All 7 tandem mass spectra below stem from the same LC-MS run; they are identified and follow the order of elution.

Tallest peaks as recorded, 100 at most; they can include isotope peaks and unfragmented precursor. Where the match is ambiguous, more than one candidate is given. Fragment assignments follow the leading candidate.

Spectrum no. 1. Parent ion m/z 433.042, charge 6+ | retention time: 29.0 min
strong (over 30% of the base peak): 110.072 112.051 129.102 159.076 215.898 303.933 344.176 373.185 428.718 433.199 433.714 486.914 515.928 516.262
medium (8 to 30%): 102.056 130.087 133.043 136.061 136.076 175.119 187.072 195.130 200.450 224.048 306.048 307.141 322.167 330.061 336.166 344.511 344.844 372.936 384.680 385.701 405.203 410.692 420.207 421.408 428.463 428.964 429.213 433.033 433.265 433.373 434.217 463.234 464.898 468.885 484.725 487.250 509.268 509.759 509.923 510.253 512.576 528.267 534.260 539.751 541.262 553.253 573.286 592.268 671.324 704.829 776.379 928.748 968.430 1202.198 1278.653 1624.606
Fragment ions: 307.141 y2 +C(cam)K | 463.234 y4 +GV | 410.692 y7^2 +YGH | 344.176 y9^3 +PL | 373.185 b3 +RES | 420.207 b7^2 | 968.430 b8 +E | 484.725 b8^2 | 553.253 b9^2 +H | 129.102 y1-18 | 130.087 y1-17 | 704.829 b12-18^2 | 102.056 E immonium | 110.072 H immonium | 133.043 C(cam) immonium | 136.076 Y immonium | 344.511 y9^3 13C | 344.844 y9^3 13C2
Putative peptide: RESLSHEEHPHSHPLYGHGVC(cam)K
Chance of being right: 0.90

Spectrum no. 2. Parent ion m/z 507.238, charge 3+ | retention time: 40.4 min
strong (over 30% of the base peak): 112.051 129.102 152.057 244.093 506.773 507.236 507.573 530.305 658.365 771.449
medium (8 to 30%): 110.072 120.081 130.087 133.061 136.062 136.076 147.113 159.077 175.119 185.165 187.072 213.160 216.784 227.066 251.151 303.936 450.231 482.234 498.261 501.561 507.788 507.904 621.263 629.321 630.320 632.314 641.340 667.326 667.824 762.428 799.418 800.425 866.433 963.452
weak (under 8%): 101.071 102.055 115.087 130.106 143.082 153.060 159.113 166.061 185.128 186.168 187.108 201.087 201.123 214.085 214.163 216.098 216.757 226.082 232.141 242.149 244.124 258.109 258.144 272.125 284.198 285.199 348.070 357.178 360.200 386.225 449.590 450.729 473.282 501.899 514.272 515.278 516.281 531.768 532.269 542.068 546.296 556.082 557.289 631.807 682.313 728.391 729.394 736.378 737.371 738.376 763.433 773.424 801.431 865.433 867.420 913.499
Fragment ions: 147.113 y1 +K | 963.452 y8 | 482.234 y8^2 | 531.768 y9^2 +V | 631.807 y11^2 +AE | 667.326 y12^2 +A | 187.072 b2 +DA | 258.109 b3 +A | 129.102 y1-18 | 130.087 y1-17 | 258.144 y2-18 | 159.077 a2 | 501.561 parent-17^3 | 102.055 E immonium | 130.106 y1-18 13C | 501.899 parent-17^3 13C | 532.269 y9^2 13C | 667.824 y12^2 13C
Putative peptide: DAAAEVPSRDTMEK
Chance of being right: 0.90

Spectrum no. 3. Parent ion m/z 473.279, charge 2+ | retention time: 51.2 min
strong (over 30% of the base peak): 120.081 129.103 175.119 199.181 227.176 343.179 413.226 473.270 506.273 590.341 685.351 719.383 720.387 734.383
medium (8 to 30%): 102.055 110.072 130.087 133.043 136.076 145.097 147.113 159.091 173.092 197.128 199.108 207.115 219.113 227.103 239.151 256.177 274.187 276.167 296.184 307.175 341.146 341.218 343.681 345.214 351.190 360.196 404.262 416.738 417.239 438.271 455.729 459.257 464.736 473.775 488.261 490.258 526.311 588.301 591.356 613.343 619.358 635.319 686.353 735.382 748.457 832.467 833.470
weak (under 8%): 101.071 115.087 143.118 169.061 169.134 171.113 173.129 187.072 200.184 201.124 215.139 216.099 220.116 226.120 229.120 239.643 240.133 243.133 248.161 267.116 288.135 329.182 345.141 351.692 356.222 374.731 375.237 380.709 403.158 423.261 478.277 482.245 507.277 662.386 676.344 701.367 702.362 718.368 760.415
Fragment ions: 175.119 y1 +R | 404.262 y3 +TK | 590.341 y4 +W | 719.383 y5 +E | 360.196 y5^2 | 832.467 y6 +L | 416.738 y6^2 | 227.176 b2 +LL | 356.222 b3 +E | 701.367 y5-18 | 351.190 y5-18^2 | 199.181 a2 | 102.055 E immonium | 159.091 W immonium | 200.184 a2 13C | 351.692 y5-18^2 13C | 417.239 y6^2 13C | 720.387 y5 13C | 833.470 y6 13C
Putative peptide: LLEWTKR
Chance of being right: 0.99
Probably mixed in: VRYSLDPENPTK, charge 3, m/z 473.58; its peaks: 147.113 y1 | 248.161 y2 | 256.177 b2 | 345.214 y3 | 459.257 y4 | 506.273 b4 | 588.301 y5 | 619.358 b5 | 685.351 y6 | 734.383 b6

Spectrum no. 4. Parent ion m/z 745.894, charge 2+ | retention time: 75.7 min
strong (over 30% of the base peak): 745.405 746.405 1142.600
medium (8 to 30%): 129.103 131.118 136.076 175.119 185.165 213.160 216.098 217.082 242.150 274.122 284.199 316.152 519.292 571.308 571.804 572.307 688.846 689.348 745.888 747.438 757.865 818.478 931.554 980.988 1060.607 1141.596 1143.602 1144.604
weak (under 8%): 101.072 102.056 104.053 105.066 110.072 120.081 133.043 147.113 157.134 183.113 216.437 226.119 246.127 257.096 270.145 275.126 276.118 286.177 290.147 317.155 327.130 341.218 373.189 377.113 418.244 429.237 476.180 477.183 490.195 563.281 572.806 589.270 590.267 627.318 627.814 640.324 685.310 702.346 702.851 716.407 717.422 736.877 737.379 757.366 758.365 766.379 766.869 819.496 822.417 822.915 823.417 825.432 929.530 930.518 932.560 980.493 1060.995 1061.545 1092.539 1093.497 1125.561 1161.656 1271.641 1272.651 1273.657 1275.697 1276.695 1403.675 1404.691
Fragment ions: 175.119 y1 +R | 818.478 y8 | 931.554 y9 +L | 1060.607 y10 +E | 1161.656 y11 +T | 1275.697 y12 +N | 216.098 b2 +SQ | 101.072 Q immonium | 102.056 E immonium | 932.560 y9 13C | 1276.695 y12 13C
Putative peptide: SQNTELASTASLLR
Chance of being right: 0.90
Probably mixed in: IC(cam)SEVLQMEPDNVNALKDR, charge 3, m/z 744.36; its peaks: 274.122 b2 | 290.147 y2 | 418.244 y3 | 490.195 b4 | 589.270 b5 | 716.407 y6 | 1141.596 y10

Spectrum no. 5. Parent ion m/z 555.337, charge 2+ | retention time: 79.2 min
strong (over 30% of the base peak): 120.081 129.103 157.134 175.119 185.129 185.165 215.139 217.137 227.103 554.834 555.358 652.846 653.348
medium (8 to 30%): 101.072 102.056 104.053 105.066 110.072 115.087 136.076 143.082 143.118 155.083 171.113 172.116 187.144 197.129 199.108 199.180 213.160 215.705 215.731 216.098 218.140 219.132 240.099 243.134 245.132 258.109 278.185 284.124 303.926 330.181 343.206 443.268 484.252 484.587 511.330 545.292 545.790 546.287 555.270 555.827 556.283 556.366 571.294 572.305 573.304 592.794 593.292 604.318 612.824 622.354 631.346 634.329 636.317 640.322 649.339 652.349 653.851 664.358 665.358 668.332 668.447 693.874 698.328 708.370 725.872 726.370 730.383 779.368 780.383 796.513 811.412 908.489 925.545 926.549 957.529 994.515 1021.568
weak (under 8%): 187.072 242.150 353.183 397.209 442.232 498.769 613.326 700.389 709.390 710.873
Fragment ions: 175.119 y1 +R | 278.185 y5^2 | 668.447 y6 +L | 796.513 y7 +Q | 925.545 y8 +E | 185.129 b2 +AL | 442.232 b4 +EQ | 157.134 a2 | 101.072 Q immonium | 102.056 E immonium | 926.549 y8 13C
Putative peptide: ALEQLPLAVR
Chance of being right: 0.90

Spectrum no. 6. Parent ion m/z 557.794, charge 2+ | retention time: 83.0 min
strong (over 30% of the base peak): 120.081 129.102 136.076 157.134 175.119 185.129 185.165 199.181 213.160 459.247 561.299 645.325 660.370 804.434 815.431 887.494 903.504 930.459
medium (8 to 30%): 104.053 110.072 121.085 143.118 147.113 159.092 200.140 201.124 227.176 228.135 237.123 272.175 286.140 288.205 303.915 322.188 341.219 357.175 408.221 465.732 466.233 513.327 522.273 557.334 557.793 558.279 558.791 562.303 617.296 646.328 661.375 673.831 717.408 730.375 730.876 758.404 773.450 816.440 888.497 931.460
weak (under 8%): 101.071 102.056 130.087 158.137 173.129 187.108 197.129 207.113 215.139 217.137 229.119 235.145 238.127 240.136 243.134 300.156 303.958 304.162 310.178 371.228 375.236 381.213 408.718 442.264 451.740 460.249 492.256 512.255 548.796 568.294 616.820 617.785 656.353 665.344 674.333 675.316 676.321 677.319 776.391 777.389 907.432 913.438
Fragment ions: 175.119 y1 +R | 322.188 y2 +F | 459.247 y3 +H | 645.325 y4 +W | 758.404 y5 +L | 815.431 y6 +G | 408.221 y6^2 | 930.459 y7 +D | 465.732 y7^2 | 522.273 y8^2 +L | 185.129 b2 +AL | 300.156 b3 +D | 357.175 b4 +G | 913.438 y7-17 | 157.134 a2 | 557.793 parent^2 | 286.140 internal LDG | 110.072 H immonium | 120.081 F immonium | 159.092 W immonium | 121.085 F immonium 13C | 158.137 a2 13C | 460.249 y3 13C | 466.233 y7^2 13C | 646.328 y4 13C | 816.440 y6 13C | 931.460 y7 13C
Putative peptide: ALDGLWHFR
Chance of being right: 0.99
Probably mixed in: LINLVGESLR, charge 2, m/z 557.34; its peaks: 227.176 b2 | 288.205 y2 | 341.219 b3 | 375.236 y3 | 561.299 y5 | 660.370 y6 | 773.450 y7 | 887.494 y8

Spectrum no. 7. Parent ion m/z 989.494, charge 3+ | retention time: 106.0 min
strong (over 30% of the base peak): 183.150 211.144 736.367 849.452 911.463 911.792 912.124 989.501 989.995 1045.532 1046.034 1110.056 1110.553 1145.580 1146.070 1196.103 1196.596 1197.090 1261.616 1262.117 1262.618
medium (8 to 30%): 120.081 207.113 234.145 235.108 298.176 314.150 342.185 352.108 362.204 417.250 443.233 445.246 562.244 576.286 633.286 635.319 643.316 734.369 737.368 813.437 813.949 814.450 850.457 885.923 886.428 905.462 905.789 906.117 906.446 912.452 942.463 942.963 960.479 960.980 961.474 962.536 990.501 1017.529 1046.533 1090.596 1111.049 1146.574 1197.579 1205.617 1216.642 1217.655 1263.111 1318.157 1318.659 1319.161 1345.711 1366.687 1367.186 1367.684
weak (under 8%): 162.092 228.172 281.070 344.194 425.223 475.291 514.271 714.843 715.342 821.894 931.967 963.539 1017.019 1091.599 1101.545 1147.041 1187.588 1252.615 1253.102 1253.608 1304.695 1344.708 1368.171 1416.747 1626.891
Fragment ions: 234.145 y2 +SK | 362.204 y3 +Q | 475.291 y4 +I | 635.319 y5 +C(cam) | 736.367 y6 +T | 849.452 y7 +I | 962.536 y8 +L | 1090.596 y9 +Q | 1205.617 y10 +D | 1304.695 y11 +V | 931.967 y16^2 | 960.479 y17^2 +G | 1017.019 y18^2 +L | 1045.532 y19^2 +G | 1110.056 y20^2 +E | 1145.580 y21^2 +A | 1196.103 y22^2 +T | 1261.616 y23^2 +M | 1318.157 y24^2 +L | 1366.687 y25^2 +P | 911.463 y25^3 | 235.108 b2 +FS | 445.246 b4 +PL | 576.286 b5 +M | 344.194 y3-18 | 1101.545 y20-17^2 | 1252.615 y23-18^2 | 314.150 b3-18 | 1187.588 b12-18 | 207.113 a2 | 417.250 a4 | 183.150 internal PL-28 | 211.144 internal PL | 298.176 internal SPL | 342.185 internal PLM | 443.233 internal PLMT | 514.271 internal PLMTA | 643.316 internal PLMTAE | 120.081 F immonium | 737.368 y6 13C | 850.457 y7 13C | 911.792 y25^3 13C | 912.124 y25^3 13C2 | 912.452 y25^3 13C3 | 960.980 y17^2 13C | 961.474 y17^2 13C2 | 963.539 y8 13C | 1017.529 y18^2 13C | 1046.034 y19^2 13C | 1046.533 y19^2 13C2 | 1091.599 y9 13C | 1110.553 y20^2 13C | 1111.049 y20^2 13C2 | 1196.596 y22^2 13C | 1197.090 y22^2 13C2 | 1262.117 y23^2 13C | 1262.618 y23^2 13C2 | 1263.111 y23^2 13C3 | 1318.659 y24^2 13C | 1319.161 y24^2 13C2 | 1367.186 y25^2 13C | 1367.684 y25^2 13C2
Putative peptide: FSPLMTAEGLGTRGEDVDQLITC(cam)IQSK
Chance of being right: 0.99

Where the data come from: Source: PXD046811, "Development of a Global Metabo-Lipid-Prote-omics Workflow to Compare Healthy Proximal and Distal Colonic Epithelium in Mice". The sample originates from Mus musculus. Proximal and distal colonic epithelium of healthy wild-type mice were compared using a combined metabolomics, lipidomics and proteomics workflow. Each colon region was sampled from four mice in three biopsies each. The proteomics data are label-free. The sample: genotype: wild type; health: healthy. Proteolysis: trypsin. Which instrument and fragmentation? Q Exactive HF-X and HCD.